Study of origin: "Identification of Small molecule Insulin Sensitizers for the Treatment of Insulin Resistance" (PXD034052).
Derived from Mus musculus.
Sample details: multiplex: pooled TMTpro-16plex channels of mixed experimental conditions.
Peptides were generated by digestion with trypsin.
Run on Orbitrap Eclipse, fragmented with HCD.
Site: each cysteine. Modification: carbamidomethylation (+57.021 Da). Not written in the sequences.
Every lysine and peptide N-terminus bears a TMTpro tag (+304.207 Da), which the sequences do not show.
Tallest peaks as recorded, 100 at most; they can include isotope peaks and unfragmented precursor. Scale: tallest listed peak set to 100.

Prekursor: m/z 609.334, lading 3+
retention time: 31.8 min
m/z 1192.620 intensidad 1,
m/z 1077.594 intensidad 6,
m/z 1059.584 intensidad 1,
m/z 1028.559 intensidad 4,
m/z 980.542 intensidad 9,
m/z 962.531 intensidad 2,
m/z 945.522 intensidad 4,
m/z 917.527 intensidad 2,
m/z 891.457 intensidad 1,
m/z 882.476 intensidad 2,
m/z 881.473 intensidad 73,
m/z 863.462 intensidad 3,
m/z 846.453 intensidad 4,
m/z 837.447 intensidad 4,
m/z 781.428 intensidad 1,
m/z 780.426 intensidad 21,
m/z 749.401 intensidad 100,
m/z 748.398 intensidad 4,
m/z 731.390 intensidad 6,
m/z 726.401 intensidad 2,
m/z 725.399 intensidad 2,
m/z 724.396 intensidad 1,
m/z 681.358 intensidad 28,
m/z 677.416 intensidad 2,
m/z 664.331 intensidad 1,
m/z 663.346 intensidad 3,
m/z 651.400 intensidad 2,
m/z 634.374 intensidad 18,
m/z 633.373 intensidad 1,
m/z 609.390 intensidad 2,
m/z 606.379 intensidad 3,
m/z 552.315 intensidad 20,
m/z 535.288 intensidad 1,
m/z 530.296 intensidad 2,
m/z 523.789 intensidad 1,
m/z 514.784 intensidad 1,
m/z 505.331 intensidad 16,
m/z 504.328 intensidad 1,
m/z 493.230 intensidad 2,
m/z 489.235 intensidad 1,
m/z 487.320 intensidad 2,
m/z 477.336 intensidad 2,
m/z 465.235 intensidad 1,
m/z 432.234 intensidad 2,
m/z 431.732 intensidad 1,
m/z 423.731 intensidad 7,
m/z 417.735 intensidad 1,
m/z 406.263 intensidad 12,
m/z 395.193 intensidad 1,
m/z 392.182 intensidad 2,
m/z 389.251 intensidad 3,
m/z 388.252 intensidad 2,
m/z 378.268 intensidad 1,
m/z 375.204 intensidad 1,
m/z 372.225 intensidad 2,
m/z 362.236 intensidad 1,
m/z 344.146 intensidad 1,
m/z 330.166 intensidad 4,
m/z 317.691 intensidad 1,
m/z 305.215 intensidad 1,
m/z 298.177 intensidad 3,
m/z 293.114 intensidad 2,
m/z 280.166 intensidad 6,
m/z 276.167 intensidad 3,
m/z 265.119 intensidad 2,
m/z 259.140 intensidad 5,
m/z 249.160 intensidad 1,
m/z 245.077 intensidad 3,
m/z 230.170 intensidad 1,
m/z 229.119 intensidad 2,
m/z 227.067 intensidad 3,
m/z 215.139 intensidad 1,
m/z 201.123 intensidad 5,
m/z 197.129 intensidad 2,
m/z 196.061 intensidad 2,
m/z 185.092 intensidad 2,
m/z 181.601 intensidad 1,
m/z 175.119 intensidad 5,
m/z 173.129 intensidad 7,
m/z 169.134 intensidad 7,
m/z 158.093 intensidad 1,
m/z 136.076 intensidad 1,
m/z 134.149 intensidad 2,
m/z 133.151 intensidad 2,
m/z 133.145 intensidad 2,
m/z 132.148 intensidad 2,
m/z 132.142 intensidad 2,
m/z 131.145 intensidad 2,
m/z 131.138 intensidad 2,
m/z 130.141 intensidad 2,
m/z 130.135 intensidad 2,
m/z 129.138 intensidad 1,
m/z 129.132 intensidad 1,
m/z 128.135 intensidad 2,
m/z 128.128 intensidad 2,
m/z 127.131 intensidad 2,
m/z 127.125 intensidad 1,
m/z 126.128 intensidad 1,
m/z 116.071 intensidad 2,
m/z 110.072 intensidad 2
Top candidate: TVEDPVTVEYITR
Posterior probability: 0.99
Other contenders: none
Modified residues: only the fixed ones | Chemical formula: C75[13C]7H133N17[15N]2O27 | Calculated monoisotopic mass: 1824.9794 Da | Explained intensity: 89% | Measured neutral mass: 1824.980 Da | Specificity: one end was not made by the enzyme | Order taken from the database: none
Explained peaks: {"126.128": "reporter", "127.125": "reporter", "127.131": "reporter", "128.128": "reporter", "128.135": "reporter", "129.132": "reporter", "129.138": "reporter", "130.135": "reporter", "130.141": "reporter", "131.138": "reporter", "131.145": "reporter", "132.142": "reporter", "132.148": "reporter", "133.145": "reporter", "133.151": "reporter", "134.149": "reporter", "136.076": "Y immonium", "158.093": "y1-NH3", "169.134": "int(PV-CO)", "173.129": "int(VT-CO)", "175.119": "y1", "197.129": "int(PV)", "201.123": "int(VT)", "215.139": "int(IT)", "227.067": "int(ED-H2O)", "229.119": "int(VE)", "245.077": "int(ED)", "259.140": "y2-NH3", "265.119": "int(EY-CO)", "276.167": "y2", "280.166": "int(PVT-H2O)", "293.114": "int(EY)", "298.177": "int(PVT)", "305.215": "tag ion", "330.166": "int(TVE)", "344.146": "int(VED)", "372.225": "y3-NH3", "378.268": "a1", "389.251": "y3", "392.182": "int(VEY)", "406.263": "b1", "432.234": "y7-H2O++", "477.336": "a2", "487.320": "b2-H2O", "493.230": "int(TVEY)", "505.331": "b2", "530.296": "y9-H2O++", "535.288": "y4-NH3", "552.315": "y4", "606.379": "a3", "634.374": "b3", "663.346": "y5-H2O", "664.331": "y5-NH3", "681.358": "y5", "731.390": "b4-H2O", "749.401": "b4", "780.426": "y6", "781.428": "y6 iso1", "846.453": "b5", "863.462": "y7-H2O", "881.473": "y7", "882.476": "y7 iso1", "917.527": "a6", "945.522": "b6", "962.531": "y8-H2O", "980.542": "y8", "1028.559": "b7-H2O", "1059.584": "y9-H2O", "1077.594": "y9", "1192.620": "y10"}